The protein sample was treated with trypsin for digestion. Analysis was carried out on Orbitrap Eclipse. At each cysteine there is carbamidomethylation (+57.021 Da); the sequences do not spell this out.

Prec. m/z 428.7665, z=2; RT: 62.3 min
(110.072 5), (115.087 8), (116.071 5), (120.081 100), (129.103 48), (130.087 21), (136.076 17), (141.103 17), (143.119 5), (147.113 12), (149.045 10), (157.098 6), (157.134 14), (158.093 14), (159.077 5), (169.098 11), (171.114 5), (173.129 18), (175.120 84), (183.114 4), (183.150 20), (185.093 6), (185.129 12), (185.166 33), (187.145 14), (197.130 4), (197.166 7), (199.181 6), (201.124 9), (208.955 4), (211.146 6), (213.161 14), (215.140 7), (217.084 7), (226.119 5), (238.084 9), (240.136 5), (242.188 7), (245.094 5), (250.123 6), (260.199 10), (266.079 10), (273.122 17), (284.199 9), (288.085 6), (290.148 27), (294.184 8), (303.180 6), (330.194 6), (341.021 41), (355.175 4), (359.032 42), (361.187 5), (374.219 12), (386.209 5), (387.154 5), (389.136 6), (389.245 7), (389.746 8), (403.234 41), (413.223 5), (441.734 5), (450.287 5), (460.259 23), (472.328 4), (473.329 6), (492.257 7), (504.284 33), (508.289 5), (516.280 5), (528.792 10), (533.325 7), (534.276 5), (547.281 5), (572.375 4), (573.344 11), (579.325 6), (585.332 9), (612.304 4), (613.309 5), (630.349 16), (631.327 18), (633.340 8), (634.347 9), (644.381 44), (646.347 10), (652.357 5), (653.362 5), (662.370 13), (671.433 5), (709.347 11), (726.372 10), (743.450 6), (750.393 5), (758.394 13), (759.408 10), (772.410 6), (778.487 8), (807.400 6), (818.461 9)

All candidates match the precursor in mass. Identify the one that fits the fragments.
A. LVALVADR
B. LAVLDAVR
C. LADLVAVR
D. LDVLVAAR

A, namely LVALVADR.

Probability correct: 0.99
Ions assigned:
y1-NH3 158.093
y1 175.120
a2 185.166
b2 213.161
y2-NH3 273.122
b3 284.199
y2 290.148
y3 361.187
y4 460.259
y5 573.344
y6 644.381
y7 743.450